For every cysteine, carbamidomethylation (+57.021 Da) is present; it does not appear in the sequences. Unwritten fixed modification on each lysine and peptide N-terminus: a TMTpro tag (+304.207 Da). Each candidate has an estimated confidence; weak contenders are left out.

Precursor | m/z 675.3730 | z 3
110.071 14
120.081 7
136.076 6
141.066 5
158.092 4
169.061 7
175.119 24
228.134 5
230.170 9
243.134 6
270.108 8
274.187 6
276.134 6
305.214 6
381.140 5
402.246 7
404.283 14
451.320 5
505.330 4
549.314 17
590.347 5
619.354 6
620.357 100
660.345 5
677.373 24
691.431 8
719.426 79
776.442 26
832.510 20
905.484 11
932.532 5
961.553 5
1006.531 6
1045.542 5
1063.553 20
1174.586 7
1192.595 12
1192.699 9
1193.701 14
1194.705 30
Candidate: VTDVIEGTEVQFQVR
Estimated probability: 99%
Modifications: only the fixed ones
Chemical formula: C83[13C]7H147N21[15N]2O29
Calculated monoisotopic mass: 2023.0911 Da
Precursor mass error: +3.0 ppm
Intensity explained: 78%
Organism: Homo sapiens
Measured neutral mass: 2023.097 Da
Order taken from the database: none
Explained peaks:
  175.119 y1
  274.187 y2
  402.246 y3
  549.314 y4
  677.373 y5
  776.442 y6
  905.484 y7
  1006.531 y8
  1063.553 y9
  1192.595 y10
  404.283 b1
  505.330 b2
  620.357 b3
  719.426 b4
  832.510 b5
  961.553 b6
  158.092 y1-NH3
  660.345 y5-NH3
  1045.542 y9-H2O
  1174.586 y10-H2O
  691.431 a4
  228.134 internal-VQ
  243.134 internal-IE
  276.134 internal-QF
  120.081 immonium F
  305.214 whole tag

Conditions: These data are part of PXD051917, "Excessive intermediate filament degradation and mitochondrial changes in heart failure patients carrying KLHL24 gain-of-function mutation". Sample from Homo sapiens. The protease here was trypsin. Fragmentation was carried out by HCD, with Orbitrap Exploris 480 as the instrument.